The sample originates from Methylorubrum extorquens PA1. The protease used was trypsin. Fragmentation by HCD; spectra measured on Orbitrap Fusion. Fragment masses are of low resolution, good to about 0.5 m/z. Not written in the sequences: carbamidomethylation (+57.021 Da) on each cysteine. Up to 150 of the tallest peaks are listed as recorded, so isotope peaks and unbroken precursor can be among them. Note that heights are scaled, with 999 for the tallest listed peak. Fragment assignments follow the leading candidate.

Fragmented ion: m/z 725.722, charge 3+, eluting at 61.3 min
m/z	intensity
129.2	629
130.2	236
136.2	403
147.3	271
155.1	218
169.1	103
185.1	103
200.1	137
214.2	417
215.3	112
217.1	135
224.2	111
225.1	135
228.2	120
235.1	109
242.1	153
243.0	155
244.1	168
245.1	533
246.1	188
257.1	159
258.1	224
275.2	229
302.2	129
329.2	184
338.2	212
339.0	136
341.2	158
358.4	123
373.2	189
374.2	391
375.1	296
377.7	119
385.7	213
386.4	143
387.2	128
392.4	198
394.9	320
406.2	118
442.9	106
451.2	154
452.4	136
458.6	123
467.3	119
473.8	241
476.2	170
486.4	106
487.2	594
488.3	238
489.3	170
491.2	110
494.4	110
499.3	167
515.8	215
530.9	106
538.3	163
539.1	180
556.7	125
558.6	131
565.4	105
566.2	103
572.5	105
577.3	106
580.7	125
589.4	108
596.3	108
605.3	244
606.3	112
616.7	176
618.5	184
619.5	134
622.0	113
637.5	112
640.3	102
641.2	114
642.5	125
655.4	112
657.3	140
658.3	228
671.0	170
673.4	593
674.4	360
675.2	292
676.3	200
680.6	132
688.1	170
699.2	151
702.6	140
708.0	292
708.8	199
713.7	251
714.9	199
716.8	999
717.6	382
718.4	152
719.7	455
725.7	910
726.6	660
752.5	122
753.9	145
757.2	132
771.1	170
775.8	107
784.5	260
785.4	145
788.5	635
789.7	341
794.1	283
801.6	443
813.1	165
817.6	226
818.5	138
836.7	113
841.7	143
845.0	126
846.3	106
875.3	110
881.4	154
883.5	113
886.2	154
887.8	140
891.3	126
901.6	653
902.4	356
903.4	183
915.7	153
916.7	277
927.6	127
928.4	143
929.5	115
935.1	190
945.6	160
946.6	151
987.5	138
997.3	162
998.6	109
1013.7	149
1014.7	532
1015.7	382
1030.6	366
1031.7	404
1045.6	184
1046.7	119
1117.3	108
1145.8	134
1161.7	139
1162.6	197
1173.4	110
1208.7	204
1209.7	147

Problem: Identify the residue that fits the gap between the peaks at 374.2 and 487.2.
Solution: Spacing 113.0 -> leucine or isoleucine (L/I), residue mass 113.1.

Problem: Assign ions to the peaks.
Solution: 901.6 b8 or b16++ | 788.5 b7 | 129.2 y1-H2O | 487.2 y4 | 673.4 y6 | 1014.7 b9 | 801.6 y14++ or y7 | 136.2 Y immonium | 374.2 y3 | 1015.7 b9 13C | 1030.6 y9 | 789.7 b7 13C | 394.9 b7++ | 784.5 y7-NH3 | 488.3 y4 13C | 275.2 y2 | 515.8 y9++ | 688.1 b12++ | 785.4 y7-NH3 13C | 1161.7 y10 | 1145.8 b10 | 845.0 b15++ | 883.5 b8-H2O | 655.4 y6-H2O

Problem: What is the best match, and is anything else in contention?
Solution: {"KAPYNTLILMNDQGEIVQK": "very high"}

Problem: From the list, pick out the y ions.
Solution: y2, y3, y4, y6, y9 and y10.

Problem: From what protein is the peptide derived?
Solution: Aliphatic amidase (KEC54_18560, A0AAX3WAF5), residues 113 to 131; the same sequence is also encoded elsewhere (other genes: 1).

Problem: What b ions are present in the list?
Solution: b7, b9, b10, b12 and b15.

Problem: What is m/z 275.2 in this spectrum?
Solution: Ion: y2. m/z: 275.2. Corresponds to the last 2 residues (QK), charge 1+.